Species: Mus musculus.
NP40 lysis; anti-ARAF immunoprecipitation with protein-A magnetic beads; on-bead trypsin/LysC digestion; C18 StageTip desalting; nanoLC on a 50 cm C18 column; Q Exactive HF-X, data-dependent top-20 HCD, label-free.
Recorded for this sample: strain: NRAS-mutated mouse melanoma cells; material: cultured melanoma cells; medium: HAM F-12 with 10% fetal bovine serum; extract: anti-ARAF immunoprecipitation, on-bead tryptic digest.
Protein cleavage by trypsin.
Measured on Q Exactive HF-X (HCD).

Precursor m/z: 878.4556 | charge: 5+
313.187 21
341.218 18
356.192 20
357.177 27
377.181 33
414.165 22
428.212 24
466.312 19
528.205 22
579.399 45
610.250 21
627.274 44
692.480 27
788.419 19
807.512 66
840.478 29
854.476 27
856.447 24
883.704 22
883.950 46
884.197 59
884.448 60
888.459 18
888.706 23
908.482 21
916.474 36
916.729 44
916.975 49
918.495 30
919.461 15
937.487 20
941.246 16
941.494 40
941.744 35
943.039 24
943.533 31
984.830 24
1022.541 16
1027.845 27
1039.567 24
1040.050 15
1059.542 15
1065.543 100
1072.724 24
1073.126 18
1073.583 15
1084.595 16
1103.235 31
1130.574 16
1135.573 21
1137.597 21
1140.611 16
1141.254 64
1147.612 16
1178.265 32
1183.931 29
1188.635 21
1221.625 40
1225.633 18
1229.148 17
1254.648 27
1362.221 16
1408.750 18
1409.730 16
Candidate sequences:
1. SYYNVVLQNILETEHEYSKELQSVLSTYLRPLQTSDK	fairly confident
Elemental formula: C196H307N49O65 | Precursor error: +4.4 ppm | Intensity explained: 37% | Species: Mus musculus | Observed mass: 4387.242 Da
Ion assignments: {"788.42": "y_7", "1408.75": "y_12", "854.48": "y_15^2+ +SVL", "918.50": "y_16^2+ +Q", "1039.57": "y_18^2+ +EL", "984.83": "y_25^3+", "1027.85": "y_26^3+ +E", "1065.54": "y_27^3+ +L", "1103.24": "y_28^3+ +I", "1141.25": "y_29^3+ +N", "1183.93": "y_30^3+ +Q", "1221.63": "y_31^3+ +L", "1254.65": "y_32^3+ +V", "414.17": "b_3 +SYY", "528.21": "b_4 +N", "627.27": "b_5 +V", "610.25": "b_5-17", "313.19": "internal NVV", "341.22": "internal VLQ", "356.19": "internal LQN", "377.18": "internal YNV"}